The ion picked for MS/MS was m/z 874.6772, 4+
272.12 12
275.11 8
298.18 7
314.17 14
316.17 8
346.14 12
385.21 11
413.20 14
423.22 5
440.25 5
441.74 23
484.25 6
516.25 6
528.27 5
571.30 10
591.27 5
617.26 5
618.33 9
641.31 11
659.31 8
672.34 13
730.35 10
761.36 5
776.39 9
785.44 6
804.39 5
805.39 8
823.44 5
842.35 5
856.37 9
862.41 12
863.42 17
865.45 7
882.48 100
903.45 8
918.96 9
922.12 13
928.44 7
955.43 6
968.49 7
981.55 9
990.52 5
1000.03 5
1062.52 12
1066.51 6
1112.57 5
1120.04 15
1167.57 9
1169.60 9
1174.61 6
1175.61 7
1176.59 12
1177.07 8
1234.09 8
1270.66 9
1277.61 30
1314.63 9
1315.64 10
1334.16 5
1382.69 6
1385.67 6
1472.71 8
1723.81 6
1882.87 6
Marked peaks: 571.30 (y5), 672.34 (y6), 785.44 (y7), 882.48 (y8), 441.74 (y8++), 981.55 (y9), 1169.60 (y11), 1270.66 (y12), 1385.67 (y13), 1472.71 (y14), 805.39 (y15++), 1723.81 (y17), 862.41 (y17++), 918.96 (y18++), 968.49 (y19++), 1062.52 (y21++), 1120.04 (y22++), 1176.59 (y23++), 1234.09 (y24++), 1277.61 (y25++), 1334.16 (y26++), 1382.69 (y27++), 922.12 (y27+++), 314.17 (b3), 385.21 (b4), 865.45 (y8-NH3), 1167.57 (y23-H2O++), 272.12 (int(AEA)), 298.18 (int(PIS)), 413.20 (int(PISD))
Matches:
- LAEAM(ox)EAPISDIDGMVIGGHSDTGMVPLTSHATR: 90%
PTMs: oxidation on M5; Monoisotopic mass: 3494.6480 Da; Precursor mass error: +9.1 ppm; Intensity explained: 63%; Bonds covered: 22 of 33; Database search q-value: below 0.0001; Observed mass: 3494.680 Da; Residues the ladder does not order: L1-E3, M5-A7, G14-M15, G24-M25, S30-R34

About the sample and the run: Source species: Maribacter sp. MAR_2009_72. Conditions of this sample: strain: MAR_2009_72 (DSM 29384); material: cells; medium: HaHa_100V with 0.3 g/L casamino acids; treatment: galactose; dose: 2 g/L; time: harvest at OD600 0.25. Protease for the digest: trypsin. MS/MS on Q Exactive HF, fragmentation by HCD.